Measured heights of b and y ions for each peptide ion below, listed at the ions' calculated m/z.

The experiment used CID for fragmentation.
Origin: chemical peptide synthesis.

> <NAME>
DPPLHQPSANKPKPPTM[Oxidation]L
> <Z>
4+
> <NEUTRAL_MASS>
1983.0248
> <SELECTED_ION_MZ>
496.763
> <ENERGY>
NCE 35
peak_mz      abundance    label
======================================
213.09       564          b2
279.14       83           y2
309.85       72           y8³⁺
310.14       72           b3
344.67       213          b6²⁺
347.86       52           y9³⁺
371.54       18           y10³⁺
380.18       34           y3
393.20       179          b7²⁺
395.87       60           b11³⁺
400.22       275          y7²⁺
400.55       275          y11³⁺
423.22       155          b4
428.22       150          b12³⁺
432.90       249          y12³⁺
464.27       999          y8²⁺
470.92       76           b13³⁺
472.24       209          b9²⁺
475.59       825          y13³⁺
477.24       636          y4
503.27       19           b14³⁺
521.28       320          y14³⁺
521.29       320          y9²⁺
529.26       48           b10²⁺
535.62       16           b15³⁺
556.81       200          y10²⁺
558.97       539          y15³⁺
560.28       268          b5
574.29       378          y5
600.33       80           y11²⁺
623.67       218          y17³⁺
648.85       651          y12²⁺
688.34       126          b6
702.39       45           y6
712.88       68           y13²⁺
754.40       9            b14²⁺
781.41       138          y14²⁺
799.44       155          y7
872.43       4            b8
886.48       3            y16²⁺
927.53       4            y8
943.46       5            b9
1041.58      1            y9

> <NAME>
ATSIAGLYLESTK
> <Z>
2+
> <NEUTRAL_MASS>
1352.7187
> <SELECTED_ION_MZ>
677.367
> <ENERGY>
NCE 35
peak_mz      abundance    label
======================================
248.16       24           y2
260.12       7            b3
335.19       167          y3
373.21       46           b4
427.24       24           y7²⁺
444.25       121          b5
464.24       247          y4
491.27       13           y9²⁺
501.27       26           b6
547.81       9            y10²⁺
577.32       200          y5
591.32       138          y11²⁺
614.35       110          b7
641.85       26           y12²⁺
740.38       495          y6
777.41       64           b8
853.47       138          y7
890.50       88           b9
910.49       999          y8
981.53       601          y9
1019.54      117          b10
1094.61      53           y10
1106.57      26           b11
1181.64      104          y11
1207.62      12           b12
1282.69      1            y12

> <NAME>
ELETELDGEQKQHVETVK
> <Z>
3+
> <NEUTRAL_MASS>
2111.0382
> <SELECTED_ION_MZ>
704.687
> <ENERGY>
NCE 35
peak_mz      abundance    label
======================================
243.13       31           b2
246.18       2            y2
288.17       4            y5²⁺
347.23       41           y3
372.18       32           b3
420.73       3            y7²⁺
473.22       11           b4
476.27       45           y4
484.78       30           y8²⁺
548.81       91           y9²⁺
575.34       101          y5
602.27       61           b5
613.33       29           y10²⁺
636.80       13           b11²⁺
641.84       999          y11²⁺
700.83       13           b12²⁺
712.40       50           y6
715.35       18           b6
755.90       832          y13²⁺
769.36       28           b13²⁺
818.89       22           b14²⁺
820.42       488          y14²⁺
830.38       43           b7
840.46       38           y7
870.94       730          y15²⁺
883.42       34           b15²⁺
887.40       17           b8
933.94       15           b16²⁺
935.46       750          y16²⁺
968.55       15           y8
983.47       74           b17²⁺
1016.44      16           b9
1096.61      7            y9
1144.50      11           b10
1225.65      1            y10
1272.60      4            b11
1282.68      3            y11
1400.65      6            b12

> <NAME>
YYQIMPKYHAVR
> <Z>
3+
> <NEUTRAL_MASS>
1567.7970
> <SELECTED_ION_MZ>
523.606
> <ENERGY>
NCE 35
peak_mz      abundance    label
======================================
173.12       1            y3²⁺
175.12       15           y1
241.65       14           y4²⁺
274.19       7            y2
323.18       19           y5²⁺
327.13       131          b2
345.22       30           y3
387.22       26           y6²⁺
435.75       168          y7²⁺
455.19       97           b3
462.74       1            b7²⁺
482.28       23           y4
501.27       330          y8²⁺
557.81       464          y9²⁺
568.28       45           b4
612.80       251          b9²⁺
621.84       999          y10²⁺
645.35       18           y5
697.85       5            b11²⁺
699.32       32           b5
703.37       185          y11²⁺
773.44       2            y6
796.37       3            b6
870.49       23           y7
924.46       2            b7
1001.53      6            y8
1087.53      1            b8
1114.62      1            y9

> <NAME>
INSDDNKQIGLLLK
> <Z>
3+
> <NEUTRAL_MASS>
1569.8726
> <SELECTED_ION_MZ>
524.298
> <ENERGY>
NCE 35
peak_mz      abundance    label
======================================
147.11       1            y1
187.14       10           y3²⁺
228.13       153          b2
260.20       18           y2
272.20       5            y5²⁺
315.17       22           b3
328.74       19           y6²⁺
373.28       27           y3
392.77       39           y7²⁺
394.18       24           b7²⁺
430.19       21           b4
458.21       84           b8²⁺
486.36       33           y4
513.84       251          y9²⁺
514.75       249          b9²⁺
543.26       336          b10²⁺
543.39       336          y5
545.22       88           b5
599.81       18           b11²⁺
628.86       71           y11²⁺
656.35       171          b12²⁺
656.47       171          y6
659.26       16           b6
672.38       971          y12²⁺
712.89       48           b13²⁺
729.40       999          y13²⁺
784.53       55           y7
787.36       57           b7
912.62       1            y8
915.42       41           b8
1026.67      2            y9
1028.50      1            b9
1085.52      3            b10
1141.69      1            y10
1198.61      4            b11
1256.72      1            y11
1311.69      1            b12

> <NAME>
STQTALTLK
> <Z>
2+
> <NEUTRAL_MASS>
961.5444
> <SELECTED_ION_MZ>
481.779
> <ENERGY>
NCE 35
peak_mz      abundance    label
======================================
147.11       21           y1
189.09       247          b2
237.67       2            y4²⁺
260.20       66           y2
273.19       3            y5²⁺
317.15       51           b3
361.24       317          y3
387.74       999          y7²⁺
418.19       125          b4
438.26       100          y8²⁺
474.33       317          y4
489.23       20           b5
545.37       251          y5
602.31       104          b6
646.41       677          y6
703.36       33           b7
774.47       852          y7
816.45       42           b8
875.52       3            y8

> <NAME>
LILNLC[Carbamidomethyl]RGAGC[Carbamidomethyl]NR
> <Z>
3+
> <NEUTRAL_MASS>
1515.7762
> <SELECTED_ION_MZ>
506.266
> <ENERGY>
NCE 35
peak_mz      abundance    label
======================================
175.12       3            y1
225.10       2            y3²⁺
227.18       114          b2
253.61       3            y4²⁺
289.13       2            y5²⁺
289.16       2            y2
340.26       22           b3
395.69       19           y7²⁺
442.26       17           b7²⁺
449.19       10           y3
454.30       16           b4
470.77       7            b8²⁺
475.71       92           y8²⁺
532.25       49           y9²⁺
534.80       6            b10²⁺
567.39       16           b5
577.25       5            y5
589.27       156          y10²⁺
634.27       16           y6
645.81       999          y11²⁺
671.84       6            b12²⁺
702.35       35           y12²⁺
727.42       4            b6
790.37       1            y7
883.52       5            b7
940.54       1            b8
1011.58      1            b9
1063.49      1            y9